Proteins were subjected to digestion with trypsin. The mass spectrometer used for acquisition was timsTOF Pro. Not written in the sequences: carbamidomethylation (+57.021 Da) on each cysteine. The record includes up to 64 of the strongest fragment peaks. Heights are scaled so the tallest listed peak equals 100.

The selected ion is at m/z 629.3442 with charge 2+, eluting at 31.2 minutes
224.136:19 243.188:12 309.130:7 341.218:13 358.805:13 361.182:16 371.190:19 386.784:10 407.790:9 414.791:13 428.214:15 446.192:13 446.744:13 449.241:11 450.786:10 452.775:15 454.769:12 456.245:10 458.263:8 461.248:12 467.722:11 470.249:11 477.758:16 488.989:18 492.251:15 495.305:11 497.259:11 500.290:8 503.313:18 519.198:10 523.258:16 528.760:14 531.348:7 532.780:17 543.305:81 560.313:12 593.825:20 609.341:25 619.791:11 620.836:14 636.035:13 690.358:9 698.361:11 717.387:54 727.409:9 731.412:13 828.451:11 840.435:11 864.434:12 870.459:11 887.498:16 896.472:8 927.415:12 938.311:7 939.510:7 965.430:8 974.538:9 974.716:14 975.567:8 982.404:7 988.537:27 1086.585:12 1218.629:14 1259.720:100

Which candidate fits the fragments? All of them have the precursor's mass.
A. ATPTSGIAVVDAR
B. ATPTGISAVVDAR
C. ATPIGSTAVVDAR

Option: B; peptide: ATPTGISAVVDAR. How many b and y ions match? 6 for A, 8 for B and 5 for C.

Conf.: high
Alternatives: ATPTGISGVIDAR (very low)
Fragment ions, taking the likeliest candidate: 543.31 -> y11²⁺ | 717.39 -> y7 | 988.54 -> y10 | 593.83 -> y12²⁺ | 371.19 -> b4 | 361.18 -> y3 | 887.50 -> y9 | 428.21 -> b5 | 620.84 -> p-NH3²⁺ | 870.46 -> y9-NH3 | 456.25 -> PTGIS internal